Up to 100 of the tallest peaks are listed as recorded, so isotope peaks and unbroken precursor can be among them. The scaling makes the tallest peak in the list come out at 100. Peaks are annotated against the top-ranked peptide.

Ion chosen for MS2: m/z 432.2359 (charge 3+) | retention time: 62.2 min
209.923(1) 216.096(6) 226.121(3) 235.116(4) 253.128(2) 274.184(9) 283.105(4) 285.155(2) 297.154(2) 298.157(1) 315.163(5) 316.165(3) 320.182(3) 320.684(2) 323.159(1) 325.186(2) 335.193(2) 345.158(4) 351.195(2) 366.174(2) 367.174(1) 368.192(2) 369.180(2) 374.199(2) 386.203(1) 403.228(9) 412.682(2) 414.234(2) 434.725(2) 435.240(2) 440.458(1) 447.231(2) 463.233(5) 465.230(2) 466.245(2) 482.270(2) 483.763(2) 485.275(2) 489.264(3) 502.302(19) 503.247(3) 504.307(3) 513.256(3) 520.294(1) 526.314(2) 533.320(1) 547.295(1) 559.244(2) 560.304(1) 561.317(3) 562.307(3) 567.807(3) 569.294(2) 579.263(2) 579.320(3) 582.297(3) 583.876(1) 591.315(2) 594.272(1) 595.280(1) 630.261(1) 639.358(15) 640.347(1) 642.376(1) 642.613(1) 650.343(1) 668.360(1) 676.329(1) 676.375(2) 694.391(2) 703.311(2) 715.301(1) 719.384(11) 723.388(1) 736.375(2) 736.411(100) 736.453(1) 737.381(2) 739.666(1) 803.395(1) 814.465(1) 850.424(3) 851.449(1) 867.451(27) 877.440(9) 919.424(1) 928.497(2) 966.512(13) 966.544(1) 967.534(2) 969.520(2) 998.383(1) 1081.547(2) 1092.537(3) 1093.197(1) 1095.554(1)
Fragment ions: y2 at 274.184, y3 at 403.228, y4 at 502.302, y5 at 639.358, y5 2+ at 320.182, y6 at 736.411, y7 at 867.451, y8 at 966.512, y8 2+ at 483.763, y10 2+ at 591.315, y3-NH3 at 386.203, y4-NH3 at 485.275, y6-NH3 at 719.384, y7-NH3 at 850.424, y10-H2O 2+ at 582.297, int. TN at 216.096, int. TNV-H2O at 297.154, int. TNV at 315.163, int. NVM at 345.158, int. HVE at 366.174, int. PHVE at 463.233, int. VMPH at 465.230, y5 2+ iso1 at 320.684
Best hit: LTNVMPHVEVR - 0.99
Mods: none | Molecular formula: C56H95N17O16S | Backbone bonds with an ion: 8 of 10 | Source protein: Small ribosomal subunit protein uS7 (rpsG, A5FMY4) | Position in protein: 68-78 | Neutral mass: 1293.686 Da | Peptide ends: one end was not made by the enzyme

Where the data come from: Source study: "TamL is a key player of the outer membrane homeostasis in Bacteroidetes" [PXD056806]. The biological source of the sample is Flavobacterium johnsoniae. Conditions of this sample: medium: CYE medium. Peptides were generated by digestion with trypsin. Instrument | timsTOF Pro.